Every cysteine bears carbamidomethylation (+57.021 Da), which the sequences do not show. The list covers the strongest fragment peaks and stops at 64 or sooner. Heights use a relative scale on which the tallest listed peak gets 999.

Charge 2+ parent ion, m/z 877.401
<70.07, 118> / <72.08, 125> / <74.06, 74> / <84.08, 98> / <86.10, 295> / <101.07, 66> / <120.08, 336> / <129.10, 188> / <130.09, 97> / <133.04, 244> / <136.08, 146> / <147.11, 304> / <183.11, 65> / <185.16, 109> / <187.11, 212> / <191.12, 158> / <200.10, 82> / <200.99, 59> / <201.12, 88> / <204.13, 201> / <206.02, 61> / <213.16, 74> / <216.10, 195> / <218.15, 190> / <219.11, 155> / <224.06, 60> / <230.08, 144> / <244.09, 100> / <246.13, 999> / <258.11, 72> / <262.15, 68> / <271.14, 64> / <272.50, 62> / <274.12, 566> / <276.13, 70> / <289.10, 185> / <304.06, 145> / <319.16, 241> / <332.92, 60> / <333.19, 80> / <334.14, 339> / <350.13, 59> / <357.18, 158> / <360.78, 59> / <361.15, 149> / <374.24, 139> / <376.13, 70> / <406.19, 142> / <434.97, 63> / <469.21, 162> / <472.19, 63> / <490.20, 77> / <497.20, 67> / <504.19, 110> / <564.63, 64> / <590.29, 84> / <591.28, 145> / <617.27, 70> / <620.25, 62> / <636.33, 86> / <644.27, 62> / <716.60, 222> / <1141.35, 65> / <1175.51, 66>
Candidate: CISEEQLEEFDGVAK
Posterior probability: 99%
Competing matches: none
PTMs: only the fixed ones; Theoretical neutral mass: 1752.7876 Da; Matched intensity: 45%; Source protein: Hydroxymethylglutaryl-CoA synthase (CNAG_03311, J9VPZ2); Taxon: Cryptococcus neoformans; Neutral mass: 1752.787 Da; Order taken from the database: C1-I2, E5-E9, F10-D11, G12-V13
Identified fragments:
<70.07, 118> [unknown] / <72.08, 125> [imm(V)] / <74.06, 74> [unknown] / <84.08, 98> [imm(K-NH3)] / <86.10, 295> [imm(L/I)] / <101.07, 66> [imm(Q)] / <120.08, 336> [imm(F)] / <129.10, 188> [y1-H2O] / <130.09, 97> [y1-NH3] / <133.04, 244> [a1] / <136.08, 146> [unknown] / <147.11, 304> [y1] / <183.11, 65> [unknown] / <185.16, 109> [unknown] / <187.11, 212> [unknown] / <191.12, 158> [unknown] / <200.10, 82> [unknown] / <200.99, 59> [unknown] / <201.12, 88> [y2-NH3] / <204.13, 201> [unknown] / <206.02, 61> [unknown] / <213.16, 74> [unknown] / <216.10, 195> [unknown] / <218.15, 190> [y2] / <219.11, 155> [unknown] / <224.06, 60> [unknown] / <230.08, 144> [unknown] / <244.09, 100> [unknown] / <246.13, 999> [a2] / <258.11, 72> [int EQ] / <262.15, 68> [unknown] / <271.14, 64> [unknown] / <272.50, 62> [unknown] / <274.12, 566> [b2] / <276.13, 70> [unknown] / <289.10, 185> [unknown] / <304.06, 145> [unknown] / <319.16, 241> [unknown] / <332.92, 60> [unknown] / <333.19, 80> [unknown] / <334.14, 339> [unknown] / <350.13, 59> [unknown] / <357.18, 158> [unknown] / <360.78, 59> [unknown] / <361.15, 149> [b3] / <374.24, 139> [y4] / <376.13, 70> [unknown] / <406.19, 142> [unknown] / <434.97, 63> [unknown] / <469.21, 162> [unknown] / <472.19, 63> [b4-H2O] / <490.20, 77> [b4] / <497.20, 67> [unknown] / <504.19, 110> [unknown] / <564.63, 64> [unknown] / <590.29, 84> [unknown] / <591.28, 145> [unknown] / <617.27, 70> [unknown] / <620.25, 62> [unknown] / <636.33, 86> [y6] / <644.27, 62> [unknown] / <716.60, 222> [unknown] / <1141.35, 65> [unknown] / <1175.51, 66> [unknown]

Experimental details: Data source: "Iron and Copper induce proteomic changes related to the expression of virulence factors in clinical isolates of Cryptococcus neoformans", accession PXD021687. The biological material was derived from Cryptococcus neoformans VNI. Recorded for this sample: strain: clinical isolate 2807 (VNI); material: cytoplasmic protein extract of yeast cells; medium: minimal medium. The proteins were cleaved with trypsin. What were the spectra measured on? Q Exactive HF.